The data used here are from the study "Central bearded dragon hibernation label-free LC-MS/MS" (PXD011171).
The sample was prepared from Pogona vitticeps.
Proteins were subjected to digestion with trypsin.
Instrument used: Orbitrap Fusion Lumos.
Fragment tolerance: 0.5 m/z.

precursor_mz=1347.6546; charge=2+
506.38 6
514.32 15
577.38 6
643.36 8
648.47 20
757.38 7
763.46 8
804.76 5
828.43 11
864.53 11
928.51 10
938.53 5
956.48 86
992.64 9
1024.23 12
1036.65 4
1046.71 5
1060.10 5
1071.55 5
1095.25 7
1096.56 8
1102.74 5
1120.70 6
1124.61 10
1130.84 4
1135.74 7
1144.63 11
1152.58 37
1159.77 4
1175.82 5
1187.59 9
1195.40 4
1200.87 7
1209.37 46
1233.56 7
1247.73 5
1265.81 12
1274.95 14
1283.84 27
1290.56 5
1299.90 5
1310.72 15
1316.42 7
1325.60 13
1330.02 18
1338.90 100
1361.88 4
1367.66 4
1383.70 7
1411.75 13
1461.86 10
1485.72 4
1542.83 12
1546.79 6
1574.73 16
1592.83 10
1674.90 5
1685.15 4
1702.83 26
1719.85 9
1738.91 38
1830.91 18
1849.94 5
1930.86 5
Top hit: LREDENAQPVGTTYQKTDAAVEMK, 99%
Elemental formula: C113H184N32O42S; Monoisotopic mass: 2693.2967 Da; Bond coverage: 18 of 23; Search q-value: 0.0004; Organism: Pogona vitticeps; Neutral mass: 2693.295 Da
Explained peaks:
ion	m/z
y4	506.38
b4	514.32
y5	577.38
b5	643.36
y6	648.47
b6	757.38
y7	763.46
b7	828.43
y8	864.53
a8	928.51
b8-H2O	938.53
b8	956.48
y9	992.64
b18++	1024.23
b9-NH3	1036.65
y10-H2O	1102.74
y10	1120.70
a10	1124.61
b21++	1144.63
b10	1152.58
b22++	1209.37
b23-H2O++ or y11-H2O	1265.81
y11	1283.84
b12	1310.72
precursor-H2O++	1338.90
y12-NH3	1367.66
a13	1383.70
b13	1411.75
y13	1485.72
y14	1542.83
a14	1546.79
b14	1574.73
a15	1674.90
b15	1702.83
y16	1738.91
b16	1830.91
y17-NH3	1849.94